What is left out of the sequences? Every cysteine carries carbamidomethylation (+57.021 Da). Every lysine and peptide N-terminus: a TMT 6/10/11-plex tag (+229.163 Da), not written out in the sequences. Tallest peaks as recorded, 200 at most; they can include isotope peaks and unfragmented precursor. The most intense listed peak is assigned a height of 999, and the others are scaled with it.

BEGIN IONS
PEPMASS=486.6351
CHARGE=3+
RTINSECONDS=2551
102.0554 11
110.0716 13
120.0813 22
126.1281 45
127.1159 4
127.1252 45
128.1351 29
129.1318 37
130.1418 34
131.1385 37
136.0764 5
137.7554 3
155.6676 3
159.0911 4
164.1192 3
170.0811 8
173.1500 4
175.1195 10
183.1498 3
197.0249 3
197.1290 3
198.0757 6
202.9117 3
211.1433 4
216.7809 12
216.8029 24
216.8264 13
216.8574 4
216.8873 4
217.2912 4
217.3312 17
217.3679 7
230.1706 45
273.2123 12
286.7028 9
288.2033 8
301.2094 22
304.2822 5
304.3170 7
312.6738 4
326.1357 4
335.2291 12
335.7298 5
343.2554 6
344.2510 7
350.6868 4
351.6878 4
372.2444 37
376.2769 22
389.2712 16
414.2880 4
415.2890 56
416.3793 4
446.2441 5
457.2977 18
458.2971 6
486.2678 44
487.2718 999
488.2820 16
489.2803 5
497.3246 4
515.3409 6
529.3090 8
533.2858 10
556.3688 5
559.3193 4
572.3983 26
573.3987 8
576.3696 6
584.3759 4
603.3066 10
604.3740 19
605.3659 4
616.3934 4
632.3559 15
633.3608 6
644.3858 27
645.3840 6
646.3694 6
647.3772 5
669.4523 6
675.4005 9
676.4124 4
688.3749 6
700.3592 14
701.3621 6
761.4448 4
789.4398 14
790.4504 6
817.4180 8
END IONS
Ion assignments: 376.2769 = y1, 572.3983 = y3, 286.7028 = y3^2, 669.4523 = y4, 335.2291 = y4^2, 343.2554 = b1, 457.2977 = b2, 675.4005 = b4, 789.4398 = b5, 576.3696 = a3, 120.0813 = immonium F, 230.1706 = tag ion, 126.1281 = reporter ion, 127.1252 = reporter ion, 128.1351 = reporter ion, 129.1318 = reporter ion, 130.1418 = reporter ion, 131.1385 = reporter ion, 335.7298 = y4^2 iso1, 458.2971 = b2 iso1, 573.3987 = y3 iso1, 790.4504 = b5 iso1
Rank 1: LNFANPPVK - 99%
Modifications: only the fixed ones
Elemental formula: C63[13C]8H114N14[15N]2O16
Theoretical neutral mass: 1456.8808 Da
Share of listed intensity explained: 21%
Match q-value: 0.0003
From protein: mitogen-activated protein kinase kinase (Map2k4, A0ABK0L269)
Residues: 44-52
Organism: Rattus norvegicus
Observed mass: 1456.883 Da

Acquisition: The sample was sourced from Rattus norvegicus. Recorded for this sample: material: adenohypophysis; multiplexed conditions: negative control and GnRH (gonadorelin) treated. The protease here was trypsin. Instrument: Q Exactive HF (fragmentation by HCD).